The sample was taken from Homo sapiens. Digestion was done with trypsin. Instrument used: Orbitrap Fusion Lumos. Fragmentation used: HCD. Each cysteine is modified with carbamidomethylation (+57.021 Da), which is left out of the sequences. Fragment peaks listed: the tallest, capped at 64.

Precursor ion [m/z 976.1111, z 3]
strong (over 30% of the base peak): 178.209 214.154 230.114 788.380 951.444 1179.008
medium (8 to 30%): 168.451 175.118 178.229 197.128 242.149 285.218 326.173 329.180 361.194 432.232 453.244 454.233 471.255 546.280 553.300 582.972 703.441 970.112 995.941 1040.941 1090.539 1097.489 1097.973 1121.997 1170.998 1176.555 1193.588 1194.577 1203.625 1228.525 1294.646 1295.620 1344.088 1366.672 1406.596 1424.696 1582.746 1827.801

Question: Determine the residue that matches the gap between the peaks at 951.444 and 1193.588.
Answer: Taking the difference yields 242.144, in agreement with lysine (K) with a diglycine remnant of ubiquitin, residue mass 242.138.

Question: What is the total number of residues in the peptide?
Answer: Peptide length = 23 residues.

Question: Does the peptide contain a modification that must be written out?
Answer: Yes. Modification entry: a diglycine remnant of ubiquitin on K15.

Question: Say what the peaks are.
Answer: y1 at 175.118; a2 at 214.154; TQ internal at 230.114; b2 at 242.149; b3-NH3 at 326.173; TQV internal at 329.180; y2 at 361.194; y3 at 432.232; b4-H2O at 453.244; b4-NH3 at 454.233; b4 at 471.255; y4 at 546.280; b5-NH3 at 553.300; y7 at 788.380; y8 at 951.444; parent-H2O+++ at 970.112; y17++ at 1097.489; y9-NH3 at 1176.555; y18++ at 1179.008; y9 at 1193.588; y19++ at 1228.525; y10 at 1294.646; y12 at 1582.746

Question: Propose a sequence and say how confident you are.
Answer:
1. QITQVYGFYDECQTK[GG]YGNANAWR | very strong